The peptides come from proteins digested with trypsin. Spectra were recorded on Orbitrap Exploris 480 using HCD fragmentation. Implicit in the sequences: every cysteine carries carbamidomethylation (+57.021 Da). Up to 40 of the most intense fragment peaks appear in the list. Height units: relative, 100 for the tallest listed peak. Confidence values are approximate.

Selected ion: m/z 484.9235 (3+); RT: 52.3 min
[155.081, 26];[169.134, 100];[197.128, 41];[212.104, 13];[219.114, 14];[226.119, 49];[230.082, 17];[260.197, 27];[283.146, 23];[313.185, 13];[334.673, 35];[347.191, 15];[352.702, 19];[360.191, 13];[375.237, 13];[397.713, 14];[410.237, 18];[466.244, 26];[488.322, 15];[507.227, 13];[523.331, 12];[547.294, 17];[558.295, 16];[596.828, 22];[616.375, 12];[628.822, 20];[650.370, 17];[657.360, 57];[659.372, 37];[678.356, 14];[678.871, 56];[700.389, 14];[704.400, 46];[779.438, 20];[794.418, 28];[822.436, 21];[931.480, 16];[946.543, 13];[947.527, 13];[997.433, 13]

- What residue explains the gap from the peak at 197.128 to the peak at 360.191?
  Difference 163.063, in line with tyrosine (Y) (residue mass 163.063).

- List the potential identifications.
  PVYM[Oxidation]NKPEFALK (prob. 0.99)

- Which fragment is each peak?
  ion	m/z
y2+	260.197
y6+	704.400
y6++	352.702
y8+	946.543
y9++	547.294
y10++	628.822
y11++	678.356
b2+	197.128
b3+	360.191
b4+	507.227
a2+	169.134
int PEFAL	558.295